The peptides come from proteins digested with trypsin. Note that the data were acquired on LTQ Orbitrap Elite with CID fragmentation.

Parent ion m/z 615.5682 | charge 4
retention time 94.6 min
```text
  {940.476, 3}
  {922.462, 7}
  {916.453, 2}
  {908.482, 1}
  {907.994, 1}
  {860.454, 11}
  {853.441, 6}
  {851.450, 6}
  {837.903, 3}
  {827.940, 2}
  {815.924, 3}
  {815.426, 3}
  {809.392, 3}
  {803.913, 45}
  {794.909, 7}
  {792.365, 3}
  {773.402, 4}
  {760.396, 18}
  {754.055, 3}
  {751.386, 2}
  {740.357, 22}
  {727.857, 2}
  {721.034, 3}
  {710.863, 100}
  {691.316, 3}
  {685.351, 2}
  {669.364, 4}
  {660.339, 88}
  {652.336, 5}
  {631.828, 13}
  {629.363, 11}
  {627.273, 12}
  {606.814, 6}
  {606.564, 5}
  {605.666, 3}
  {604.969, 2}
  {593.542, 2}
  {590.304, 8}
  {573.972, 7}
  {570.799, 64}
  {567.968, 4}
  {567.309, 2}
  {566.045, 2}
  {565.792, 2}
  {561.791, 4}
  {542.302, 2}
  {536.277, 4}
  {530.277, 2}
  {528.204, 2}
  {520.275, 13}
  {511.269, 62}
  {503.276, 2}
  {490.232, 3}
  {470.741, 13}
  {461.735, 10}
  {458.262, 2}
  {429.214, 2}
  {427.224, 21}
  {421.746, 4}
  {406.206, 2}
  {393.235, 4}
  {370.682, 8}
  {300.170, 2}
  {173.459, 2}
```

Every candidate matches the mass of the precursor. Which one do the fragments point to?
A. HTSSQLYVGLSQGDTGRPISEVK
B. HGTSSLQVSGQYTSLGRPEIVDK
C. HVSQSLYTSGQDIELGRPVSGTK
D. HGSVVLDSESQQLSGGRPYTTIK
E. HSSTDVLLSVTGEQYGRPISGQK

Which one? E, HSSTDVLLSVTGEQYGRPISGQK.

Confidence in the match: near certain, 99%
Fragment ions:
629.363: y6
393.235: y7++
421.746: y8++
503.276: y9++
567.309: y10++
631.828: y11++
660.339: y12++
710.863: y13++
760.396: y14++
803.913: y15++
536.277: y15+++
860.454: y16++
573.972: y16+++
528.204: b5
627.273: b6
740.357: b7
370.682: b7++
853.441: b8
427.224: b8++
940.476: b9
470.741: b9++
520.275: b10++
570.799: b11++
727.857: b14++
809.392: b15++
837.903: b16++
751.386: y14-H2O++
794.909: y15-H2O++
851.450: y16-H2O++
907.994: y17-H2O++
908.482: y17-NH3++
922.462: b9-H2O
461.735: b9-H2O++
511.269: b10-H2O++
561.791: b11-H2O++
590.304: b12-H2O++